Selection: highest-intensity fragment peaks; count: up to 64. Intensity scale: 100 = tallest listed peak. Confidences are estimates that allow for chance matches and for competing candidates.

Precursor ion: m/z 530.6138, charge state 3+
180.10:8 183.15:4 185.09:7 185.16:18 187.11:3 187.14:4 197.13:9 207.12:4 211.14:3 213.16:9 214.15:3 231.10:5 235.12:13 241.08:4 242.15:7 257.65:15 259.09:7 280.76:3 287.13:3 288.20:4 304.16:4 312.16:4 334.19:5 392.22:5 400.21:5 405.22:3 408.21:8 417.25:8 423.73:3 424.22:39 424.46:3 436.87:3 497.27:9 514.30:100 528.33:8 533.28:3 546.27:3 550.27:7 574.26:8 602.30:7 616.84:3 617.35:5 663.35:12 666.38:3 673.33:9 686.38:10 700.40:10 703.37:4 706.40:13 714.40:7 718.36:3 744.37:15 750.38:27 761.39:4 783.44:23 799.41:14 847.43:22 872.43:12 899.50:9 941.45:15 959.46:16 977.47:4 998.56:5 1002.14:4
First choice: EEVPHVAQSVPLER 99%
Monoisotopic mass: 1588.8209 Da
Precursor error: -0.8 ppm
Share of listed intensity explained: 48%
Cleavages seen: 9 of 13
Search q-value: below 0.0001
Protein's organism: Chlorobaculum tepidum
Precursor neutral mass: 1588.820 Da
Order not fixed by the main ion series: P4-H5, A7-Q8, E13-R14
Peak assignments:
y2+	304.16
y3+	417.25
y4+	514.30
y4++	257.65
y6+	700.40
y8+	899.50
y9+	998.56
y11++	616.84
y12++	666.38
b2+	259.09
b9+	977.47
y2-NH3+	287.13
y4-NH3+	497.27
b2-H2O+	241.08
b5-H2O+	574.26
b6-H2O+	673.33
b7-H2O+	744.37
b8-H2O+	872.43
b9-H2O+	959.46
a2+	231.10
internal-PL-CO	183.15
internal-SV	187.11
internal-VP	197.13
internal-PH-CO	207.12
internal-PL	211.14
internal-PH	235.12
internal-VPH	334.19
internal-PHVA	405.22
internal-PHVAQ	533.28
Likely also present: IVPSLEM[+15.9949]VR, charge 2, m/z 530.30; its peaks: b2+ 213.16, y4+ 550.27, y5+ 663.35, y6+ 750.38, y7+ 847.43

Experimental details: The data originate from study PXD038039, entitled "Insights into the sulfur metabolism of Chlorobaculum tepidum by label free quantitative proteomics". The sample analysed here came from Chlorobaculum tepidum TLS. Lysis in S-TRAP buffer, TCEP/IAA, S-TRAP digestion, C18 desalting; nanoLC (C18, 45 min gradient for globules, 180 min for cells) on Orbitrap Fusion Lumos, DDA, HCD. Sample details: material: whole cell lysate; time: 40 hours post incubation. The protease here was trypsin. The fragmentation method was HCD.